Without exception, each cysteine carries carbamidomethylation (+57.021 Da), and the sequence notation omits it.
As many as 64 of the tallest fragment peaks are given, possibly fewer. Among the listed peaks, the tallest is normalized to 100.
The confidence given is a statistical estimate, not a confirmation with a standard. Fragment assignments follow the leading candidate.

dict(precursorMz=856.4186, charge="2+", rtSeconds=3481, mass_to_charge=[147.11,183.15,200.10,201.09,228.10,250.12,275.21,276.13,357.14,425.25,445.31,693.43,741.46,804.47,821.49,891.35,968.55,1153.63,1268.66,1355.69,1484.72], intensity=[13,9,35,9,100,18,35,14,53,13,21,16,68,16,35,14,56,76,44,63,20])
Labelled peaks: 147.11 y(1); 200.10 a(3); 201.09 int. AE; 228.10 b(3); 275.21 y(2); 276.13 int. QF; 357.14 b(4); 445.31 y(4); 693.43 y(6); 804.47 y(7)-NH3; 821.49 y(7); 891.35 b(9); 968.55 y(8); 1153.63 y(10); 1268.66 y(11); 1355.69 y(12); 1484.72 y(13)
Best candidate: (fo)-AGAESDGQFQFTGIKK
Estimated confidence: 90%
Modified residues: formylation on the N-terminus
Calculated monoisotopic mass: 1710.8213 Da
Error: +0.8 ppm
Matched intensity: 85%
Precursor neutral mass: 1710.823 Da

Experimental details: Source organism: Mus musculus. Protein cleavage by trypsin. Run on Q Exactive.